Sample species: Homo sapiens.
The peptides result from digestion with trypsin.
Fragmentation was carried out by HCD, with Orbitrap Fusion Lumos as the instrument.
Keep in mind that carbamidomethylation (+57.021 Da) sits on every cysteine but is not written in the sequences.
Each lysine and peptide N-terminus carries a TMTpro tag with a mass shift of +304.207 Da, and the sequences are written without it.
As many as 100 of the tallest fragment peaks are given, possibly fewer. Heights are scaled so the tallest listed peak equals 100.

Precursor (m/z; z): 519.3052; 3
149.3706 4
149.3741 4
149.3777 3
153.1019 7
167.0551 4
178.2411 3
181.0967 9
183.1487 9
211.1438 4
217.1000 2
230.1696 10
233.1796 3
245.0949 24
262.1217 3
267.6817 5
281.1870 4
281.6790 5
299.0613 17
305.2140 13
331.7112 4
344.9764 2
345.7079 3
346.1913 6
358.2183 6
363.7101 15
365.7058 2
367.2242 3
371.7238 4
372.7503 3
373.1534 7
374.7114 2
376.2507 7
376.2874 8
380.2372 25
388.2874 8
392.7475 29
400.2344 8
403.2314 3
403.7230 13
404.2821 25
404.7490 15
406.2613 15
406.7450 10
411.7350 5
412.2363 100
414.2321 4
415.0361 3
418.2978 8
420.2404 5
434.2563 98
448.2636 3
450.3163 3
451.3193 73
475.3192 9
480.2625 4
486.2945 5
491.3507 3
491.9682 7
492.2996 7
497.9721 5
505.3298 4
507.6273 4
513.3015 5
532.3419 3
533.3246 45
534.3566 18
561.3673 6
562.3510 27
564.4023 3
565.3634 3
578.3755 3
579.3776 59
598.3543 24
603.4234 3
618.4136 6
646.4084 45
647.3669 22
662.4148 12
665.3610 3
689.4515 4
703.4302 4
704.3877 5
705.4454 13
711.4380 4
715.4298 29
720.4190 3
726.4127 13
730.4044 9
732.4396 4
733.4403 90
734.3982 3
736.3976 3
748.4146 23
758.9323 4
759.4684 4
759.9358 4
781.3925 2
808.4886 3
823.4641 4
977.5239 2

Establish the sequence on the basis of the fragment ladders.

The precursor, m/z 519.3052 with charge state 3+, has neutral mass 1554.894 Da.

Start at 19.018 (water plus a proton) and follow the y series from the C-terminus:
y1 451.3193: +432.3015 = K(+304.21)
y2 579.3776: +128.0583 = Q
y3 726.4127: +147.0351 = M(+15.99)
y4 823.4641: +97.0514 = P
From the last y ion up to MH+: 732.44 = residues left unassigned

For the b series, read from the N-terminus and start from a proton (1.007):
b1 404.2821: +403.2748 = V with the terminal +304.21
b2 533.3246: +129.0425 = E
b3 646.4084: +113.0838 = L/I
b4 733.4403: +87.0319 = S
b6 977.5239: +244.0836 = maybe D + E, or M(+15.99) + P; order not shown
MH+ minus water minus the last b ion: 560.37 = maybe K(+304.21) + Q; order not shown

Peptide: VELSPM(ox)QK | calculated mass: 1554.894 Da. Caveat: nothing in these steps tells L from I.

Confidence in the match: high
Annotation: y1+ 451.3193; y2+ 579.3776; y3+ 726.4127; y3++ 363.7101; y4+ 823.4641; y4++ 412.2363; b1+ 404.2821; b2+ 533.3246; b3+ 646.4084; b4+ 733.4403; b6+ 977.5239; y2-H2O+ 561.3673; y2-NH3+ 562.3510; y2-NH3++ 281.6790; y3-CH4SO+ 662.4148; y3-CH4SO++ 331.7112; y4-CH4SO+ 759.4684; y4-CH4SO++ 380.2372; y4-NH3++ 403.7230; b4-H2O+ 715.4298; a1+ 376.2874; a2+ 505.3298; a3+ 618.4136; a4+ 705.4454; prec-CH4SO+++ 497.9721; prec-H2O+++ 513.3015; internal PM(ox)-CO 217.1000; internal PM(ox) 245.0949; internal PM(ox)Q 373.1534; cleaved tag 305.2140